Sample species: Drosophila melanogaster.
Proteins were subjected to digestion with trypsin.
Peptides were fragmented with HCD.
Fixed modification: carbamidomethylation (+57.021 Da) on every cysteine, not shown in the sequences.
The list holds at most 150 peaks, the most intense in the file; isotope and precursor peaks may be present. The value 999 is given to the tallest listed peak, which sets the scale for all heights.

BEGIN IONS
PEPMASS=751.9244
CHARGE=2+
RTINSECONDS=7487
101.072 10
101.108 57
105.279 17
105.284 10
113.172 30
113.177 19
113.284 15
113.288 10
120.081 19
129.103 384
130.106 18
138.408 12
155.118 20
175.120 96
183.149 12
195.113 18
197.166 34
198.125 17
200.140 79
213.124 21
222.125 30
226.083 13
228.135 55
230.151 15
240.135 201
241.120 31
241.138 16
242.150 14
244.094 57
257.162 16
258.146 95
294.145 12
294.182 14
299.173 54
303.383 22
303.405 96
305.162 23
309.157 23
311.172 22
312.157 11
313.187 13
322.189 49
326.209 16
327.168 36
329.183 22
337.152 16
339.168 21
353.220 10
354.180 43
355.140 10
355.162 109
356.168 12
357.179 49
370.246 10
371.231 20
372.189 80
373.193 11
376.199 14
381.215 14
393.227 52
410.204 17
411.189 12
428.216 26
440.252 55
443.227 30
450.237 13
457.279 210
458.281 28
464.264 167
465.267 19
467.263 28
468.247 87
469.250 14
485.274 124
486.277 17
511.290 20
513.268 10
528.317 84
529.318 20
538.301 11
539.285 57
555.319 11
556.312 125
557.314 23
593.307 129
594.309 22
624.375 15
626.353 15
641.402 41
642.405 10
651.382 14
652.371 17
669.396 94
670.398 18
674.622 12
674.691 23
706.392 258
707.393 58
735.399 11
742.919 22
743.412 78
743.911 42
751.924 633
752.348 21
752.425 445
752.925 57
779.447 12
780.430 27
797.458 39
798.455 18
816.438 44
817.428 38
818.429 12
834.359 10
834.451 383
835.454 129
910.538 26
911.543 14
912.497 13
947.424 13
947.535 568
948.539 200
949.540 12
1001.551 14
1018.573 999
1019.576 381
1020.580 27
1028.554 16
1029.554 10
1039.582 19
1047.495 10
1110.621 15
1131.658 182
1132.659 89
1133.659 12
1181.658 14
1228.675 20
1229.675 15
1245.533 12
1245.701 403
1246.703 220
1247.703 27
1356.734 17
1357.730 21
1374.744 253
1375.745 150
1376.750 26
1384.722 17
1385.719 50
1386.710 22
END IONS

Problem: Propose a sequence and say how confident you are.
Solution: KENIALQLEAAFR
Conf.: very strong, 99%
Other contenders: none close

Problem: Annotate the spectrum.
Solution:
y1 175.120
y2 322.189
y3 393.227
y4 464.264
y5 593.307
y6 706.392
y7 834.451
y8 947.535
y9 1018.573
y10 1131.658
y11 1245.701
y12 1374.744
b2 258.146
b3 372.189
b4 485.274
b5 556.312
b6 669.396
b7 797.458
b8 910.538
b9 1039.582
b10 1110.621
b11 1181.658
y2-17 305.162
y3-17 376.199
y7-18 816.438
y7-17 817.428
y9-17 1001.551
y11-17 1228.675
y12-18 1356.734
b2-18 240.135
b2-17 241.120
b3-18 354.180
b3-17 355.162
b4-18 467.263
b4-17 468.247
b5-18 538.301
b5-17 539.285
b6-18 651.382
b6-17 652.371
b7-18 779.447
b7-17 780.430
b9-18^2 511.290
a1 101.108
a2 230.151
a4 457.279
a5 528.317
a6 641.402
prec-18^2 742.919
prec-17^2 743.412
prec^2 751.924
internal-NI-28 200.140
internal-EN-18 226.083
internal-NI 228.135
internal-LQ 242.150
internal-EN 244.094
internal-NIA 299.173
internal-ALQ 313.187
internal-ENI-18 339.168
internal-ENI 357.179
internal-ENIA 428.216
immonium Q 101.072
immonium F 120.081
b2-18 iso1 241.138
b3-17 iso1 356.168
b3 iso1 373.193
a4 iso1 458.281
y4 iso1 465.267
b4-17 iso1 469.250
b4 iso1 486.277
a5 iso1 529.318
b5 iso1 557.314
y5 iso1 594.309
a6 iso1 642.405
b6 iso1 670.398
y6 iso1 707.393
prec-17^2 iso1 743.911
prec^2 iso1 752.425
prec^2 iso2 752.925
b7 iso1 798.455
y7-17 iso1 818.429
y7 iso1 835.454
b8 iso1 911.543
y8 iso1 948.539
y8 iso2 949.540
y9 iso1 1019.576
y9 iso2 1020.580
y10 iso1 1132.659
y10 iso2 1133.659
y11-17 iso1 1229.675
y11 iso1 1246.703
y11 iso2 1247.703
y12-18 iso1 1357.730
y12 iso1 1375.745
y12 iso2 1376.750

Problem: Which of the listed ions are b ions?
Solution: b2, b3, b4, b5, b6, b7, b8, b9, b10 and b11.

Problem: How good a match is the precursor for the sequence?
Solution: The mass error is +6.0 ppm, as the calculated m/z is 751.9199.

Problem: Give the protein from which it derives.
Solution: ATP synthase subunit b, mitochondrial (ATPsynB, Q94516), residues 161 to 173.